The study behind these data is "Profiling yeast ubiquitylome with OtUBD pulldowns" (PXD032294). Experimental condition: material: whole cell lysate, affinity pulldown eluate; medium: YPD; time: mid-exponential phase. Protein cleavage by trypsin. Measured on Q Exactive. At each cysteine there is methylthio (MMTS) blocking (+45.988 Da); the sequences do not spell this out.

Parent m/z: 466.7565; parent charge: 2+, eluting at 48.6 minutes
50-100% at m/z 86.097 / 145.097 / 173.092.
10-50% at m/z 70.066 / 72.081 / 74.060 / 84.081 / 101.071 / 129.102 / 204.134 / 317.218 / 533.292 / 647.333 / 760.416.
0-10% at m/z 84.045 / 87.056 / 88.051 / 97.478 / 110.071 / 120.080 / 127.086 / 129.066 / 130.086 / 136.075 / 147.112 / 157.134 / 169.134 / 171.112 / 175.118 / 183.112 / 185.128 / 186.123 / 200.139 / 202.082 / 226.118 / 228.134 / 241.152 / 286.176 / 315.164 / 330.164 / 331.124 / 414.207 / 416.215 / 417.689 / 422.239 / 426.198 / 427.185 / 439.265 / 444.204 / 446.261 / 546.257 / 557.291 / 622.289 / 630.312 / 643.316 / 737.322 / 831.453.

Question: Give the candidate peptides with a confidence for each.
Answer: TALNSEIGK, firm

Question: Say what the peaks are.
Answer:
mz,ion
147.112,y1
204.134,y2
317.218,y3
446.261,y4
533.292,y5
647.333,y6
760.416,y7
831.453,y8
173.092,b2
286.176,b3
129.102,y1-18
130.086,y1-17
186.123,y2-18
630.312,y6-17
315.164,y6-18(2+)
74.060,a1
145.097,a2
157.134,int. AL-28
171.112,int. IG
185.128,int. AL
200.139,int. LN-28
202.082,int. NS
228.134,int. LN
330.164,int. SEI
331.124,int. NSE
444.204,int. LNSE
84.045,immonium E-18
84.081,immonium K-17
86.097,immonium L/I
87.056,immonium N

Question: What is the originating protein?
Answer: Sodium/potassium exporting P-type ATPase 1 (ENA1, P13587), residues 227 to 235 (shared; other genes: 2).